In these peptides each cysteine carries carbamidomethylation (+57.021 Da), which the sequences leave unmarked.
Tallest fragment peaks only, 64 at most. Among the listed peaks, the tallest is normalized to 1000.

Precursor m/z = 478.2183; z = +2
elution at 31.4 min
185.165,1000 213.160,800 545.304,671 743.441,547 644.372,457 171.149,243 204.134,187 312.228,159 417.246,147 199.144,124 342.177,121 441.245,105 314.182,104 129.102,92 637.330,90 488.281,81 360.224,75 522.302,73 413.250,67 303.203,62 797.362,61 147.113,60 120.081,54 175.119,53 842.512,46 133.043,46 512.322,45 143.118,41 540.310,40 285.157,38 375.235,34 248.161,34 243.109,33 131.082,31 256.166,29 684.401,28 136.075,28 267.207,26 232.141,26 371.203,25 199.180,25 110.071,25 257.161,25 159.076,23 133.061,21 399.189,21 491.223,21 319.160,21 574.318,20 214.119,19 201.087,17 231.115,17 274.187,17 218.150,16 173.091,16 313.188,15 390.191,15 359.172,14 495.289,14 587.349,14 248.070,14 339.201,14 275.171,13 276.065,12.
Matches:
#1 ASCDFSIR 0.90
Monoisotopic mass: 954.4229 Da
Intensity explained: 8%
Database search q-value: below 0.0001
Source protein: Lysosomal acid glucosylceramidase (GBA1, P04062)
Protein positions: 163-170
Organism: Homo sapiens
Observed mass: 954.422 Da
Order not shown by the fragments: A1-S2, S6-I7
Identified fragments: 637.33 y5; 522.30 y4; 797.36 y6; 120.08 F immonium; 175.12 y1; 133.04 C(cam) immonium; 375.24 y3; 131.08 a2; 159.08 b2; 399.19 y6^2
Probable second peptide in the scan: LVVVGAGGVGK (2+, m/z 478.30): 147.11 y1; 204.13 y2; 213.16 b2; 303.20 y3; 312.23 b3; 360.22 y4; 417.25 y5; 488.28 y6; 545.30 y7; 644.37 y8; 743.44 y9; 842.51 y10

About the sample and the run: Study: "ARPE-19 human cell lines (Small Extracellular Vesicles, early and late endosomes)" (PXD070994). Sample: Homo sapiens. The sample: strain: ARPE-19; material: late endosomes; genotype: wild type. Proteins were cut into peptides with trypsin. Instrument: Q Exactive HF.